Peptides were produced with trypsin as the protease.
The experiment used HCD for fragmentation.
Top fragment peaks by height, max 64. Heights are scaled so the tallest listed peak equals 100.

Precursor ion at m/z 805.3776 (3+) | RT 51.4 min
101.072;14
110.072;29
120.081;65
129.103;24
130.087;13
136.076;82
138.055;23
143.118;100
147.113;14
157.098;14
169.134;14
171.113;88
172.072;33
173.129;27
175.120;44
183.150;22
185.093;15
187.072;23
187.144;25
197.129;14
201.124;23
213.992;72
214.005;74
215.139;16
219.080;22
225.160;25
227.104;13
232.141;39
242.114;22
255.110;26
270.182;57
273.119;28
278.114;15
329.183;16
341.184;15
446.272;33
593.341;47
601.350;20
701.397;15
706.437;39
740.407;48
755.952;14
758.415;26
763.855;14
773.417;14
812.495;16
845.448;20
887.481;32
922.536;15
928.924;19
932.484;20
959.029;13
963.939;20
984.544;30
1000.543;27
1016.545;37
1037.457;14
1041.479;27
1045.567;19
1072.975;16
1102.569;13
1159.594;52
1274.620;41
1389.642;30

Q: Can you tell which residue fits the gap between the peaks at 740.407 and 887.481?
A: Observed difference: 147.074. Matching residue: phenylalanine (F). Residue mass: 147.068.

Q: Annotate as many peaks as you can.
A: [(101.07, "imm. Q"), (110.07, "imm. H"), (120.08, "imm. F"), (143.12, "a2"), (171.11, "b2"), (175.12, "y1"), (187.14, "int. TL-CO"), (197.13, "int. TL-H2O"), (215.14, "int. TL"), (219.08, "int. AM[Oxidation]"), (232.14, "y2"), (255.11, "int. GSQ-H2O"), (270.18, "b3"), (273.12, "int. GSQ"), (446.27, "y4"), (593.34, "y5"), (740.41, "y6"), (763.86, "y13++"), (887.48, "y7"), (963.94, "y18++"), (1037.46, "y19++"), (1072.98, "y20++"), (1102.57, "y9"), (1159.59, "y10"), (1274.62, "y11"), (1389.64, "y12")]

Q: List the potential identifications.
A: GLVAM[Oxidation]ANAGSHDN[Deamidated]GSQFFFTLGR
Match confidence: 99%

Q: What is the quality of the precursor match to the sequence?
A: m/z calculated: 805.3780. Resulting error: -0.5 ppm.

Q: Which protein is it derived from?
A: Spliceosome-associated protein CWC27 homolog (CWC27, Q6UX04, Homo sapiens), residues 97 to 119.